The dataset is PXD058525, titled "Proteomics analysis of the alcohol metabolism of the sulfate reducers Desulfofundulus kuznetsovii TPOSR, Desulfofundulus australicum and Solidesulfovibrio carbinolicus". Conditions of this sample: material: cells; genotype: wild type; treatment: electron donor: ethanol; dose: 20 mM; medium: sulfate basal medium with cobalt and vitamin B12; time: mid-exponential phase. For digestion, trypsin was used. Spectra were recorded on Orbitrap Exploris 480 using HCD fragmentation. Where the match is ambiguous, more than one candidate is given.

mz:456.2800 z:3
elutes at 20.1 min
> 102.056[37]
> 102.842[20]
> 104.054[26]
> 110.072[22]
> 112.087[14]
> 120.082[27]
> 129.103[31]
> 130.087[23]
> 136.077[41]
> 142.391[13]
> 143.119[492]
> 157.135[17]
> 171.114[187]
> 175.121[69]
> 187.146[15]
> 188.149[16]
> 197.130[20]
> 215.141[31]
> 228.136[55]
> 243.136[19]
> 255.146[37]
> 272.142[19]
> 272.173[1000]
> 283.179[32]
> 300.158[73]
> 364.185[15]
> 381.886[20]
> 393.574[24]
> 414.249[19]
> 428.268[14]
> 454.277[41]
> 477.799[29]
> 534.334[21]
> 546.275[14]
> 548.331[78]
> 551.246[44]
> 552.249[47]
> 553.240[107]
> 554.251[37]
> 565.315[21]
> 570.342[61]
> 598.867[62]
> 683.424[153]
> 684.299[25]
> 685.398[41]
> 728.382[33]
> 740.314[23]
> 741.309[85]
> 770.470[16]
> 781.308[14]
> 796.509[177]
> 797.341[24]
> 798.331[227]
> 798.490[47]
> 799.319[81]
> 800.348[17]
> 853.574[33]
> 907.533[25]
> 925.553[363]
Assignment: GLEIILKGRDPR
Confidence: probable, 90%
Mods: none; Formula: C60H107N19O17; Error: +6.5 ppm; Intensity explained: 49%; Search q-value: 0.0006; Source protein: Periplasmic [NiFe] hydrogenase large subunit (C3Y92_13770, A0A4V0YR16); Protein positions: 51-62; Precursor neutral mass: 1365.818 Da; Stretches of unproven order: G1-L2, I5-D10
What each peak is:
ion	m/z
E immonium	102.056
R-17 immonium	112.087
a2	143.119
b2	171.114
y1	175.121
int LE-28	215.141
int LE	243.136
y2-17	255.146
y2	272.173
b3	300.158
y8^2	477.799
y9^2	534.334
b10^2	548.331
y10^2	598.867